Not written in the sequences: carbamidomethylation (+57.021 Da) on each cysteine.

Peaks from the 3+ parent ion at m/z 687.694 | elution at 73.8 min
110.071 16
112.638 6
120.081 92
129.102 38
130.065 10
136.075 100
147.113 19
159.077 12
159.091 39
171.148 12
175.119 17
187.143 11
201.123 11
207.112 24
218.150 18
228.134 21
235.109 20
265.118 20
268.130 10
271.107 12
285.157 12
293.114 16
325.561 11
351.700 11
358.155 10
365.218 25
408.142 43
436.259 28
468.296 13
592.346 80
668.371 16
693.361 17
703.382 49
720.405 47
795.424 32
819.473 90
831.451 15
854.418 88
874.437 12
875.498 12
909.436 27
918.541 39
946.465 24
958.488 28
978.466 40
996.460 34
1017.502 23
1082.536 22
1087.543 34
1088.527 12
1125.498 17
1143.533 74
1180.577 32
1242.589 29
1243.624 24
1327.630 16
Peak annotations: y1 +K 147.113, y2 +A 218.150, y3 +F 365.218, y4 +A 436.259, y6 +GV 592.346, y7 +Q 720.405, y8 +V 819.473, y9 +V 918.541, b7 693.361, b9 +TD 909.436, b10 +S 996.460, b11 +F 1143.533, b12 +V 1242.589, y1-H2O 129.102, y2-NH3 201.123, y7-NH3 703.382, y19-NH3++ 958.488, b10-H2O 978.466, internal TG 159.077, internal SF-CO 207.112, internal VQ 228.134, internal SF 235.109, internal YT 265.118, internal VQG 285.157, imm. F 120.081, imm. Y 136.075
Candidate sequences:
  KVTGGSYTDSFVVQGVAFAK [near certain]
Modifications: none
Explained intensity: 62%
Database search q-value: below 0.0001
Protein's organism: Toxoplasma gondii
Residues whose order the peaks leave open: K1-Y7, T8-D9, G15-V16

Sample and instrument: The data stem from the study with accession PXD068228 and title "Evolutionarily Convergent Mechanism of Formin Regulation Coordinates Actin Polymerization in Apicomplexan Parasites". Origin (species): Toxoplasma gondii ME49. The sample: strain: ME49; extract: in-gel tryptic digest. Proteins were cut into peptides with trypsin. Which instrument? Orbitrap Eclipse.